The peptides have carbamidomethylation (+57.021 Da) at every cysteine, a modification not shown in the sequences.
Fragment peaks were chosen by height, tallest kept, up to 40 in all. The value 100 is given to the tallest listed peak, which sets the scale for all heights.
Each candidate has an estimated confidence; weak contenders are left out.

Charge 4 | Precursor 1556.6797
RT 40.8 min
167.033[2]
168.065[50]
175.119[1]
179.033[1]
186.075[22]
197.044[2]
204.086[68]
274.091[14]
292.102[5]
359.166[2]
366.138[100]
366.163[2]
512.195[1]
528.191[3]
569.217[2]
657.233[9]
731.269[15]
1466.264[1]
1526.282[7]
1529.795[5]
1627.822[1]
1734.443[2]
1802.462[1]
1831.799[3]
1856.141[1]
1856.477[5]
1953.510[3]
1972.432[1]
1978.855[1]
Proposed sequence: no confident match
Precursor neutral mass: 6222.690 Da

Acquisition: Proteins digested either in solution (ISD) or by protein aggregation capture (PAC); optional plasma pretreatments coded SMSC and RPR; LC-MS/MS proteomics. Digestion was done with trypsin. Fragment ions were generated by HCD.